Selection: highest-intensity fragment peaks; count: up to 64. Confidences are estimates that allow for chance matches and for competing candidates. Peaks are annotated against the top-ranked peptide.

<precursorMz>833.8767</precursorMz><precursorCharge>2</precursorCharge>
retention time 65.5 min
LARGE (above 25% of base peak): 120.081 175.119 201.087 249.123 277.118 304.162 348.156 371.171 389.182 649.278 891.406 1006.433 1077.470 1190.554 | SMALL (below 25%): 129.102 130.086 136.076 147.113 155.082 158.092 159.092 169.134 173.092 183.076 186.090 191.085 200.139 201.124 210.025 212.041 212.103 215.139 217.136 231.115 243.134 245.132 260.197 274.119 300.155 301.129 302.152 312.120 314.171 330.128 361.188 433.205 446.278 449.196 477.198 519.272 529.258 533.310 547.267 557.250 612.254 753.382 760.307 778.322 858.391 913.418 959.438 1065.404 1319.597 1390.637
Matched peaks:
- y1 +R, 175.12
- y2 +E, 304.16
- y3 +E, 433.21
- y5 +SE, 649.28
- y6 +E, 778.32
- y7 +L, 891.41
- y8 +D, 1006.43
- y9 +A, 1077.47
- y10 +L, 1190.55
- y11 +E, 1319.60
- y12 +A, 1390.64
- b2 +FE, 277.12
- b3 +A, 348.16
- b4 +E, 477.20
- y1-17, 158.09
- y6-18, 760.31
- a2, 249.12
- int EA-28, 173.09
- int EA-18, 183.08
- int EA, 201.09
- int EL-28, 215.14
- int EL, 243.13
- int LAD, 300.16
- int EAE-18, 312.12
- int AEL, 314.17
- int EAE, 330.13
- immonium F, 120.08
Best match: FEAELADLESEEER (99%)
Modifications: none
Molecular formula: C70H107N17O30
Calculated mass: 1665.7370 Da
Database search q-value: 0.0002
Protein: Ribosome-binding ATPase YchF (ychF, Q73QY8)
Protein positions: 244-257
Order not fixed by the main ion series: F1-E2, S10-E11

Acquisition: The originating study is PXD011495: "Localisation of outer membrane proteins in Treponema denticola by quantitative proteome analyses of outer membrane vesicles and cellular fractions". The sample under study is from Treponema denticola ATCC 35405. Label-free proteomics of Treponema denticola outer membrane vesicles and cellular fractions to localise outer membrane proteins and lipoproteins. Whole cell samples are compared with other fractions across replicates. Sample conditions: strain: ATCC 35405. Digestion: trypsin. The instrument was Q Exactive.